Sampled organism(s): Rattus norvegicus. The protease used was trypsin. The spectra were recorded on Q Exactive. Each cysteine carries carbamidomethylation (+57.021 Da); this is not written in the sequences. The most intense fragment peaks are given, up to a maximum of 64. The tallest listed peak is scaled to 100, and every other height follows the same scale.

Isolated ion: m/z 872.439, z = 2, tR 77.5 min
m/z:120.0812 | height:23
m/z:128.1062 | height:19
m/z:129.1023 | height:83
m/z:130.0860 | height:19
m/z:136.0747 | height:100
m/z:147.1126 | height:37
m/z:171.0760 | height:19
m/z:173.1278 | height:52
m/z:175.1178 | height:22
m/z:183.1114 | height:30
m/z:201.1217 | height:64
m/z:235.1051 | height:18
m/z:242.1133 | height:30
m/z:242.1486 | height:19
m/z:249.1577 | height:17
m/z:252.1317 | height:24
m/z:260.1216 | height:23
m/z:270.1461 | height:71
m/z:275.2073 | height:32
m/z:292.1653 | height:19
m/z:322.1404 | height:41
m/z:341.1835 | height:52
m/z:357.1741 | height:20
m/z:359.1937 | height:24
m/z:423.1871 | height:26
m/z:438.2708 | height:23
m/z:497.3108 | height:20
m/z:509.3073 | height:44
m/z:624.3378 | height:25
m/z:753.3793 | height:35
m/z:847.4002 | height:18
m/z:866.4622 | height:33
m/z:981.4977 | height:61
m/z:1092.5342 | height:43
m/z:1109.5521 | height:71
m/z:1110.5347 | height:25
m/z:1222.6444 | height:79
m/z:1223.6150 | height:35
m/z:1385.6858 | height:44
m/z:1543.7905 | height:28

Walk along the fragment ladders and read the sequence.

Given a precursor m/z of 872.439 and a charge of 2+, the neutral mass equals 1742.863 Da.

The y ions, taken from the C-terminus, build up from water plus a proton (19.018):
y1 147.1126: +128.0948 = K
y2 275.2073: +128.0947 = K
y3 438.2708: +163.0635 = Y
y4 509.3073: +71.0365 = A
y5 624.3378: +115.0305 = D
y6 753.3793: +129.0415 = E
y7 866.4622: +113.0829 = L/I
y8 981.4977: +115.0355 = D
y9 1109.5521: +128.0544 = Q
y10 1222.6444: +113.0923 = L/I
y(n) 1543.7905: +321.1461 = a gap of unknown composition
What is left from the last y ion to MH+: 200.08 = perhaps A + E (order unknown)

With a proton (1.007) as the starting point, the b ladder from the N-terminus reads:
b2 201.1217: +200.1144 = perhaps L/I + S, or T + V (order unknown)
b4 359.1937: +158.0720 = perhaps A + S, or G + T (order unknown)

The complement of y 1222.6444 lies 163.04 from b 359.1937: Y

The steps fix <200.1144><158.0720>YLQDLEDAYKK, where a mass stands for residues that they leave open. L = Leu or Ile.

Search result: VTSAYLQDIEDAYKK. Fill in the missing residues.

200.1144 Da is VT, whose residues add up to 200.116.
158.0720 Da is SA, whose residues add up to 158.069.
Its calculated mass is 1742.873 Da, and the precursor gives 1742.863.

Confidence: 0.99
Matched peaks:
129.10	y1-H2O
130.09	y1-NH3
136.07	imm(Y)
147.11	y1
173.13	a2
183.11	b2-H2O
201.12	b2
242.15	internal-LQ
270.15	b3-H2O
275.21	y2
292.17	internal-YK
322.14	internal-SAY
341.18	b4-H2O
359.19	b4
423.19	internal-TSAY
438.27	y3
509.31	y4
624.34	y5
753.38	y6
866.46	y7
981.50	y8
1092.53	y9-NH3
1109.55	y9
1222.64	y10
1385.69	y11
1543.79	y13